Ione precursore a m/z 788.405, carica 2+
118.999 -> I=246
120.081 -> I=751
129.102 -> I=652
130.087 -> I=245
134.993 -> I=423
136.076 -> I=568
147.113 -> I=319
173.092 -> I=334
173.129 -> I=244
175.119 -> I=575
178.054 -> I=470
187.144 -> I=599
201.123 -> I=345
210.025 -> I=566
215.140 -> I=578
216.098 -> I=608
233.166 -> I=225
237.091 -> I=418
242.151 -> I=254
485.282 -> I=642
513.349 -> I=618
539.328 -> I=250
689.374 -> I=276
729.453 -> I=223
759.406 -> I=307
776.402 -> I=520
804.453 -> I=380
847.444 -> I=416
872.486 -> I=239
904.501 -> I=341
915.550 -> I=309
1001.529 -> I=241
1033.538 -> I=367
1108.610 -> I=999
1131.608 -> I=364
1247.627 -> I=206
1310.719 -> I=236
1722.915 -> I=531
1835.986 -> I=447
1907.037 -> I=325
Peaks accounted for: {"y1 +K": 147.113, "y9": 904.501, "y10 +E": 1033.538, "y12 +DV": 1247.627, "b3 +SGA": 216.098, "y1-18": 129.102, "y1-17": 130.087}
Hits:
1. SGALDVEGLC(cam)IVAGSK	0.90
Formula: C66H114N18O24S; Theoretical neutral mass: 1574.7974 Da; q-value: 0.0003

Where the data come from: Organisms in this study: Chlamydomonas reinhardtii and Saccharomyces cerevisiae. Conditions of this sample: material: cell lysate; medium: full medium with 2% glucose; extract: GFP-Trap co-immunoprecipitation, on-bead tryptic digest. Enzymatic digestion was performed using trypsin. MS used: Q Exactive HF. Note that fragments of known charge are reported as if singly charged.